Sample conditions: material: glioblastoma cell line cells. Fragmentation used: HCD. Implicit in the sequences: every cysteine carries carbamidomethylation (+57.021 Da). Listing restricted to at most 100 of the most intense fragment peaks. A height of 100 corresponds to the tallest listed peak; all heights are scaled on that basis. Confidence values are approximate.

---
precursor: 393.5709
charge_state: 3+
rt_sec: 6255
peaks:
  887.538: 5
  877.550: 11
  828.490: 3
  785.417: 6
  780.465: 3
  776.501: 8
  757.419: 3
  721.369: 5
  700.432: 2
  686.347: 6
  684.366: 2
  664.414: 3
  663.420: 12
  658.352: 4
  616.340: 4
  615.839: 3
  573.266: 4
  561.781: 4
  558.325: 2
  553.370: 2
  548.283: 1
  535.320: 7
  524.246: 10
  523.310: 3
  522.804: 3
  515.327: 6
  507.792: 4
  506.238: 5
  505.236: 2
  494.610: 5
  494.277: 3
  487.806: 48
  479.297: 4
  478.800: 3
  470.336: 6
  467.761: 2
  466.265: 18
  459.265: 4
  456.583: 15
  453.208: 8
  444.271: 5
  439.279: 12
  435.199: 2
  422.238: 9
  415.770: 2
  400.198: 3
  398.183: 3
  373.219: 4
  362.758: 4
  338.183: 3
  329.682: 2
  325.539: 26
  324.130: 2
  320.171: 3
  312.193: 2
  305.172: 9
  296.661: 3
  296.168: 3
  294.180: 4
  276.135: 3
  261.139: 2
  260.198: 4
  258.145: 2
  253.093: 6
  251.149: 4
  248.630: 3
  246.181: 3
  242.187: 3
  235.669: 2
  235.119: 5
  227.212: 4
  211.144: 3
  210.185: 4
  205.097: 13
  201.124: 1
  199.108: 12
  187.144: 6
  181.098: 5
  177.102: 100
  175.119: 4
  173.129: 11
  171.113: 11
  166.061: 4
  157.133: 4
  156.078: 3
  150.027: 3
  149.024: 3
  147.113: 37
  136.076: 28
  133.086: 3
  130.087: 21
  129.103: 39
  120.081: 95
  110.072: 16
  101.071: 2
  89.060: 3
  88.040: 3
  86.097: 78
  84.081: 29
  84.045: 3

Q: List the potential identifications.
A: GFPTIKIFQK
P(correct): 99%

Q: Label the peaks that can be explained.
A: 84.045 -> immonium Q-NH3, 84.081 -> immonium K-NH3, 86.097 -> immonium L/I, 101.071 -> immonium Q, 120.081 -> immonium F, 129.103 -> y1-H2O+, 130.087 -> y1-NH3+, 147.113 -> y1+, 171.113 -> internal PT-CO, 177.102 -> a2+, 181.098 -> internal PT-H2O, 199.108 -> internal PT, 205.097 -> b2+, 242.187 -> internal IK, 258.145 -> y2-NH3+, 276.135 -> internal FQ, 294.180 -> internal PTI-H2O, 312.193 -> internal PTI, 325.539 -> y8+++, 422.238 -> y3+, 439.279 -> y7++, 478.800 -> y8-H2O++, 479.297 -> y8-NH3++, 487.806 -> y8++, 507.792 -> b9-H2O++, 535.320 -> y4+, 553.370 -> internal PTIKI, 663.420 -> y5+, 776.501 -> y6+, 877.550 -> y7+